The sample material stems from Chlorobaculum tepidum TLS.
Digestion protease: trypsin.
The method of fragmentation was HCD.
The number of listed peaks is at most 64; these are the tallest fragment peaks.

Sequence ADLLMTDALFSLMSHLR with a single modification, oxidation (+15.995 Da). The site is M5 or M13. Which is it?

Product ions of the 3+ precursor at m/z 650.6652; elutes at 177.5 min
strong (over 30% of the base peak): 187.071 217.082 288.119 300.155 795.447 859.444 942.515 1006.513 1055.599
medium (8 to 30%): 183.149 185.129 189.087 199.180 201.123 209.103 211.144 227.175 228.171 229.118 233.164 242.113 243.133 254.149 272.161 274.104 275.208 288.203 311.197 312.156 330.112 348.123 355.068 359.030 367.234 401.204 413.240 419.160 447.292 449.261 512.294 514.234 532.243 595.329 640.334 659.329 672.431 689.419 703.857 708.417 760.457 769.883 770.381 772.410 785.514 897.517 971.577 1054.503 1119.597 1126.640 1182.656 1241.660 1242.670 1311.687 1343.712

Putting the modification on M13 matches y7 at 859.444, y8 at 1006.513 and y9 at 1119.597; putting it on M5 does not. M13 is the modified position, so the peptide reads ADLLMTDALFSLM[+15.9949]SHLR.

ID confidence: 99%
Matched peaks: b3 (300.155) | y8 (1006.513) | y7 (859.444) | y8-CH4SO (942.515) | y7-CH4SO (795.447) | internal-TDA (288.119) | b2 (187.071) | y9-CH4SO (1055.599) | internal-MTD (348.123) | y9 (1119.597) | y4 (512.294) | internal-MTDA (419.160) | y6-CH4SO (708.417) | y5 (659.329) | y2 (288.203) | y6 (772.410) | y12(2+) (703.857) | a3 (272.161) | internal-TDAL (401.204) | y5-CH4SO (595.329) | b4 (413.240) | y11-CH4SO+i (1242.670) | internal-MTD-H2O (330.112) | y11-CH4SO (1241.660) | y10-CH4SO (1126.640)